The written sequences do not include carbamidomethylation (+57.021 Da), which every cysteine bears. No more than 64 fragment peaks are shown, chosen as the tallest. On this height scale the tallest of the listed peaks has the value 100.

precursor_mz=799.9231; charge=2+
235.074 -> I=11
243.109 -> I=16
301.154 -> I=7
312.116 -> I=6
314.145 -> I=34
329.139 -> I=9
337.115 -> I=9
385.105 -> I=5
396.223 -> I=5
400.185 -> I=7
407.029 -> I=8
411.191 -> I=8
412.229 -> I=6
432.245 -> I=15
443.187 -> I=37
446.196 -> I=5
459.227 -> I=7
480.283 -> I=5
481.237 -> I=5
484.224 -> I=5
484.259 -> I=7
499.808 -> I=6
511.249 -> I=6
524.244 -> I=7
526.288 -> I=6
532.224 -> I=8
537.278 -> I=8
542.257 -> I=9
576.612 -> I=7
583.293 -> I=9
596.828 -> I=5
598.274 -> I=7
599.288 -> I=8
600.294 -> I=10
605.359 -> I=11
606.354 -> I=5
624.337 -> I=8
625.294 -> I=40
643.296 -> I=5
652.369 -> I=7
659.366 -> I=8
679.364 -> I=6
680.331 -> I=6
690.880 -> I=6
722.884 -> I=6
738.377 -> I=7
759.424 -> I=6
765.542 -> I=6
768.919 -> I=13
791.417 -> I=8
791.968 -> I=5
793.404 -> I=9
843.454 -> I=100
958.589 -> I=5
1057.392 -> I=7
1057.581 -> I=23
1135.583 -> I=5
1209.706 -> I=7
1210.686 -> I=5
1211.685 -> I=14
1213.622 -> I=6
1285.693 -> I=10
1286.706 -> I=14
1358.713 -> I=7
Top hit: (+43.01)-AQAEVTLPSVQADVK
Estimated confidence: strong
Formula: C68H115N19O25
Precursor error: +0.3 ppm
Bond coverage: 8 of 14
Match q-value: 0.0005
Taxon: Ovis aries
Matched peaks:
235.074 -> I=11 = n/a
243.109 -> I=16 = b2
301.154 -> I=7 = n/a
312.116 -> I=6 = n/a
314.145 -> I=34 = b3
329.139 -> I=9 = n/a
337.115 -> I=9 = n/a
385.105 -> I=5 = n/a
396.223 -> I=5 = n/a
400.185 -> I=7 = n/a
407.029 -> I=8 = n/a
411.191 -> I=8 = n/a
412.229 -> I=6 = n/a
432.245 -> I=15 = y4
443.187 -> I=37 = b4
446.196 -> I=5 = n/a
459.227 -> I=7 = n/a
480.283 -> I=5 = n/a
481.237 -> I=5 = n/a
484.224 -> I=5 = n/a
484.259 -> I=7 = n/a
499.808 -> I=6 = n/a
511.249 -> I=6 = n/a
524.244 -> I=7 = b5-H2O
526.288 -> I=6 = n/a
532.224 -> I=8 = n/a
537.278 -> I=8 = n/a
542.257 -> I=9 = b5
576.612 -> I=7 = n/a
583.293 -> I=9 = n/a
596.828 -> I=5 = n/a
598.274 -> I=7 = n/a
599.288 -> I=8 = n/a
600.294 -> I=10 = n/a
605.359 -> I=11 = n/a
606.354 -> I=5 = n/a
624.337 -> I=8 = n/a
625.294 -> I=40 = b6-H2O
643.296 -> I=5 = b6
652.369 -> I=7 = n/a
659.366 -> I=8 = y6
679.364 -> I=6 = n/a
680.331 -> I=6 = n/a
690.880 -> I=6 = n/a
722.884 -> I=6 = n/a
738.377 -> I=7 = b7-H2O
759.424 -> I=6 = n/a
765.542 -> I=6 = n/a
768.919 -> I=13 = n/a
791.417 -> I=8 = precursor-NH3 2+
791.968 -> I=5 = n/a
793.404 -> I=9 = n/a
843.454 -> I=100 = y8
958.589 -> I=5 = n/a
1057.392 -> I=7 = n/a
1057.581 -> I=23 = y10
1135.583 -> I=5 = n/a
1209.706 -> I=7 = n/a
1210.686 -> I=5 = n/a
1211.685 -> I=14 = n/a
1213.622 -> I=6 = n/a
1285.693 -> I=10 = y12
1286.706 -> I=14 = y12 isotope
1358.713 -> I=7 = n/a

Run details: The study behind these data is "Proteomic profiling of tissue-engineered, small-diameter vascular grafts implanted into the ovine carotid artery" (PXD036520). Biological source: Ovis aries. Protease for the digest: trypsin. Spectra were acquired on timsTOF Pro.